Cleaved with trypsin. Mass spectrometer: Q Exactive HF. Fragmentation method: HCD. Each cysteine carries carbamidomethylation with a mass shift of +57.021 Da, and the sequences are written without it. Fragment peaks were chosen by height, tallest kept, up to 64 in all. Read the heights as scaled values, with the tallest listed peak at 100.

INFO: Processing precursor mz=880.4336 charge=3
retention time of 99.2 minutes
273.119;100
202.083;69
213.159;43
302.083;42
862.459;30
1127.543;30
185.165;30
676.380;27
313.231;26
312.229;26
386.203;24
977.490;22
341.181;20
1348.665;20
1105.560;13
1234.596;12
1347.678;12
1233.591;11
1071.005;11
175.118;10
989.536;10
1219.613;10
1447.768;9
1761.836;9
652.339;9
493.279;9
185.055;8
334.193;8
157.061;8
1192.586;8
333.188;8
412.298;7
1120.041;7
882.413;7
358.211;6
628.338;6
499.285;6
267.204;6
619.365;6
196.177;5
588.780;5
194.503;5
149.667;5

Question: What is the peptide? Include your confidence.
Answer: SNAILEIHPGAGGTESQDWGSMLLR
Match confidence: 0.99
Close rivals: none found

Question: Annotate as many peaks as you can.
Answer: 175.12 -> y1; 185.06 -> b2-NH3; 202.08 -> b2; 273.12 -> b3; 358.21 -> a4; 386.20 -> b4; 493.28 -> int. LEIH; 499.29 -> b5; 619.37 -> y5; 628.34 -> b6; 676.38 -> y6; 862.46 -> y7; 977.49 -> y8; 1071.01 -> y20++; 1105.56 -> y9; 1127.54 -> y21++; 1192.59 -> y10; 1219.61 -> y23++; 1761.84 -> y17

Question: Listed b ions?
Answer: b2, b3, b4, b5 and b6.